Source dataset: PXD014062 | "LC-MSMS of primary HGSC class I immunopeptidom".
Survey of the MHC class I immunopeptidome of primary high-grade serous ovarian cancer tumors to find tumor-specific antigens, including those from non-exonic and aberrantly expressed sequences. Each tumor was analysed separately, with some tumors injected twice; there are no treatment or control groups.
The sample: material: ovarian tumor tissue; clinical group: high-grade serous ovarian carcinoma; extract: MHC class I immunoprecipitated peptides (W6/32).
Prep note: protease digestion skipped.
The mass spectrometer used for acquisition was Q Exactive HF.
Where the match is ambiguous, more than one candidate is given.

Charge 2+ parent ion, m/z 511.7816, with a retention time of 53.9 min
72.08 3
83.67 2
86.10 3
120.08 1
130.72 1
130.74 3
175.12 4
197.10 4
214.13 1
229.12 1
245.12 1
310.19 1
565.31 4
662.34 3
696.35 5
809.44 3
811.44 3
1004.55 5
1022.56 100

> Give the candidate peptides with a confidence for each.
GRIMGFVSR 99%

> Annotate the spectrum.
| m/z | ion |
|---|---|
| 72.08 | V immonium |
| 86.10 | L/I immonium |
| 120.08 | F immonium |
| 175.12 | y1 |
| 197.10 | b2-NH3 |
| 214.13 | b2 |
| 245.12 | y2-NH3 |
| 310.19 | b3-NH3 |
| 565.31 | y5 |
| 662.34 | b6 |
| 696.35 | y6 |
| 809.44 | y7 |
| 1022.56 | precursor |